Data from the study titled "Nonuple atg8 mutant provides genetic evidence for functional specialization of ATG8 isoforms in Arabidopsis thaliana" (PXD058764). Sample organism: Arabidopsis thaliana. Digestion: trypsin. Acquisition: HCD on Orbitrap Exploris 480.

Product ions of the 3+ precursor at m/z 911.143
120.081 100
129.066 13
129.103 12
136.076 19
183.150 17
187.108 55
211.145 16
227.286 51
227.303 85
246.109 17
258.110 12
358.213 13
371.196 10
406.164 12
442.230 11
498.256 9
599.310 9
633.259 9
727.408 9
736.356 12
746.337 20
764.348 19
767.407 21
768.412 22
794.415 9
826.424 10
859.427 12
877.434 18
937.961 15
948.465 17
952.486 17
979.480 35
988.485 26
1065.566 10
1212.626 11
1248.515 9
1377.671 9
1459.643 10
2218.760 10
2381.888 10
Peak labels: 187.108 is y2 +AP, 246.109 is b3 +SGT, 764.348 is b7, 877.434 is b8 +L, 948.465 is b9 +A, 1377.671 is b13, 937.961 is b18++, 988.485 is b19++ +T, 633.259 is b6-H2O, 746.337 is b7-H2O, 859.427 is b8-H2O, 979.480 is b19-H2O++, 736.356 is a7, 183.150 is int PL-CO, 211.145 is int PL, 358.213 is int PLF, 406.164 is int IM(diox)E, 498.256 is int PVSVD, 120.081 is imm. F
Leading candidate: SGTIM(diox)ELLAEDGKPVSVDTPLFVIAP
How sure: low
Neutral mass: 2730.407 Da